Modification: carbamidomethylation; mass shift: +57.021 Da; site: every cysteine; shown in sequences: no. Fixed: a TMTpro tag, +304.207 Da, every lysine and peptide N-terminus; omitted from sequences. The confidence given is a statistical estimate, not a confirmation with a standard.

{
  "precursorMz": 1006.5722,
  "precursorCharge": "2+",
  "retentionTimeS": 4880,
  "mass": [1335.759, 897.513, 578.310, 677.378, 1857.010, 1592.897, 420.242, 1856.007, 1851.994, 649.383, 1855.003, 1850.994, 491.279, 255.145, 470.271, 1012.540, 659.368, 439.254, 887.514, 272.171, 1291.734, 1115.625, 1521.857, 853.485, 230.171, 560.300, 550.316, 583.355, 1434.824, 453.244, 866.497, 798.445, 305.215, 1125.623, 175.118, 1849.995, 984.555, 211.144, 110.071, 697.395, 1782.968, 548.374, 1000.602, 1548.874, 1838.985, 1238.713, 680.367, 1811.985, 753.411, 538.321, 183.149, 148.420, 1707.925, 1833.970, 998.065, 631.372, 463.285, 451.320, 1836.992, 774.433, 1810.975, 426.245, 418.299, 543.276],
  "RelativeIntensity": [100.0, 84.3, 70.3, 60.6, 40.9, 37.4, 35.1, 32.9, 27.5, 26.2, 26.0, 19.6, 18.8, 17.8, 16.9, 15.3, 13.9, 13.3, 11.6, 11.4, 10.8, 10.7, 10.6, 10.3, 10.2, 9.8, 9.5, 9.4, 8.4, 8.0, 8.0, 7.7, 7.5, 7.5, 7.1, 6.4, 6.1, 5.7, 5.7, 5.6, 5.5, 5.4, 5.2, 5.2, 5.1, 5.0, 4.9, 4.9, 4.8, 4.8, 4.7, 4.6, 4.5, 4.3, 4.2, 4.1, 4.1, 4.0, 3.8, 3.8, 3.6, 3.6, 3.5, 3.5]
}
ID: DASVPLIDVTNLPTPR
Confidence: 0.99
PTMs: only the fixed ones | Theoretical neutral mass: 2011.1274 Da | Precursor error: +1.2 ppm | Backbone bonds with an ion: 14 of 15 | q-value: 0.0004 | Precursor neutral mass: 2011.130 Da
Fragment matches: 175.118 y1 | 183.149 internal PL-CO | 211.144 internal PL | 255.145 y2-NH3 | 272.171 y2 | 305.215 intact tag | 420.242 b1 | 439.254 internal PLID | 453.244 y4-NH3 | 463.285 a2 | 470.271 y4 | 491.279 b2 | 538.321 internal PLIDV | 550.316 a3 | 560.300 b3-H2O | 578.310 b3 | 583.355 y5 | 649.383 a4 | 659.368 b4-H2O | 677.378 b4 | 680.367 y6-NH3 | 697.395 y6 | 774.433 b5 | 798.445 y7 | 887.514 b6 | 897.513 y8 | 998.065 precursor-NH3^2 | 1000.602 b7 | 1012.540 y9 | 1115.625 b8 | 1125.623 y10 | 1238.713 y11 | 1335.759 y12 | 1434.824 y13 | 1521.857 y14 | 1592.897 y15

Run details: Organism of origin: Homo sapiens. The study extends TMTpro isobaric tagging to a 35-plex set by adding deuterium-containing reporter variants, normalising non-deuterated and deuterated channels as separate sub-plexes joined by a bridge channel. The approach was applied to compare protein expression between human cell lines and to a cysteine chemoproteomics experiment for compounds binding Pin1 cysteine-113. Recorded for this sample: material: cells. Enzymatic digestion was performed using trypsin. Ions fragmented via HCD.